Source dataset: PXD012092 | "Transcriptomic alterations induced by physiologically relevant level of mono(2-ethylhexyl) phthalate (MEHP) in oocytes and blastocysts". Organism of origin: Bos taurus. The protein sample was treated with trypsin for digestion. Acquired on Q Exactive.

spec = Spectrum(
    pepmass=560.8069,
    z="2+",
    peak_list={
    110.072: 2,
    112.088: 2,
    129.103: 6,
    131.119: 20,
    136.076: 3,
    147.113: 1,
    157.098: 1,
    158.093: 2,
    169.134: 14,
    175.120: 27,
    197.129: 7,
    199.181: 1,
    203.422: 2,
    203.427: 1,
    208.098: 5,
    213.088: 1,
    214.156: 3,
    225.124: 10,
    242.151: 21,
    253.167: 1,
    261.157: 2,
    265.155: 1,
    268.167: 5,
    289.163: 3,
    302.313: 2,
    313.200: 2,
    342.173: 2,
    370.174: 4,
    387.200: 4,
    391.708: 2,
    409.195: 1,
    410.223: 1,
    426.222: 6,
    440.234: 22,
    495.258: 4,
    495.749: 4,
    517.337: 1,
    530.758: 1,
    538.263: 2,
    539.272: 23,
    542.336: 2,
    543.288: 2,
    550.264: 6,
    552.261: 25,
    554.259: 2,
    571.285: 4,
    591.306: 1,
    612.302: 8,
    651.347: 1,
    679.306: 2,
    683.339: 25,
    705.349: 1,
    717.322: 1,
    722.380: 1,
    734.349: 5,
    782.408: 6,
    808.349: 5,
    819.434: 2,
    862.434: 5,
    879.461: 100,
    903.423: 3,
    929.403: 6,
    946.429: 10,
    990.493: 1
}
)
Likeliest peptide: IQPVAWHNR
Estimated confidence: 0.99
Modified residues: none; Molecular formula: C51H77N17O12; Calculated mass: 1119.5938 Da; Precursor error: +4.9 ppm; Matched intensity: 62%
Labelled peaks: 110.07 [H immonium] | 112.09 [R-17 immonium] | 158.09 [y(1)-17] | 169.13 [int(PV-28)] | 175.12 [y(1)] | 197.13 [int(PV)] | 214.16 [a(2)] | 225.12 [b(2)-17] | 242.15 [b(2)] | 268.17 [int(PVA)] | 289.16 [y(2)] | 342.17 [y(5)^2] | 391.71 [y(6)^2] | 409.20 [y(3)-17] | 426.22 [y(3)] | 440.23 [y(7)^2] | 495.75 [y(8)-17^2] | 591.31 [int(PVAWH)] | 612.30 [y(4)] | 683.34 [y(5)] | 705.35 [int(PVAWHN)] | 782.41 [y(6)] | 862.43 [y(7)-17] | 879.46 [y(7)] | 990.49 [y(8)-17]